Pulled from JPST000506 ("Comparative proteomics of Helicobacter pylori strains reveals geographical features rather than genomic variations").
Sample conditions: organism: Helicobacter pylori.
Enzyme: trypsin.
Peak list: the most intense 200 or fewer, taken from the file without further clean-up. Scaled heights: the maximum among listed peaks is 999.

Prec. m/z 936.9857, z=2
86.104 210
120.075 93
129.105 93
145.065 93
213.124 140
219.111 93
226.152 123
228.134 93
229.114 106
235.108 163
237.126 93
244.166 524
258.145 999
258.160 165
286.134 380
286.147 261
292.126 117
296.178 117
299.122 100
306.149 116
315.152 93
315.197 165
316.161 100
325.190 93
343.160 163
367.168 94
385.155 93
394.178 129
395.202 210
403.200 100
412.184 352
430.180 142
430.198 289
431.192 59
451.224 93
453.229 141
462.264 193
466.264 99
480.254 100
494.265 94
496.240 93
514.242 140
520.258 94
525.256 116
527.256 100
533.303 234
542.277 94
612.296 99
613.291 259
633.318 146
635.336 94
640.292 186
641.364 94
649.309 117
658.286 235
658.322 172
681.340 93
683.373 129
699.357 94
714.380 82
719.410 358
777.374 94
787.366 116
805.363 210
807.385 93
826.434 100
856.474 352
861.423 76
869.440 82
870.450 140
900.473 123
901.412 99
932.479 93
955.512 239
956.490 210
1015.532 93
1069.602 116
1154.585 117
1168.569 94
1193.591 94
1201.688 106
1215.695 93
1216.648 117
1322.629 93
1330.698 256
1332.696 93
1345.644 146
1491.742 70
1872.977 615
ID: [+57.0215]-DLGSLDFIVHSVAFAPK (low, 55%); or D[+57.0215]LGSLDFIVHSVAFAPK (very low, 10%)
Labelled peaks (top candidate): 258.145: a2 | 1872.977: prec | 244.166: y2 | 286.134: b2 | 719.410: y7 | 412.184: b4-H2O | 856.474: y8 | 430.198: b4 | 1330.698: y12 | 533.303: y5 | 805.363: b7 | 395.202: internal HSVA | 462.264: y4 | 640.292: b6-H2O | 315.197: y3 | 343.160: b3 | 226.152: y2-H2O | 1154.585: b10 | 525.256: b5-H2O | 787.366: b7-H2O | 612.296: b11-H2O²⁺ | 777.374: a7 | 1215.695: y11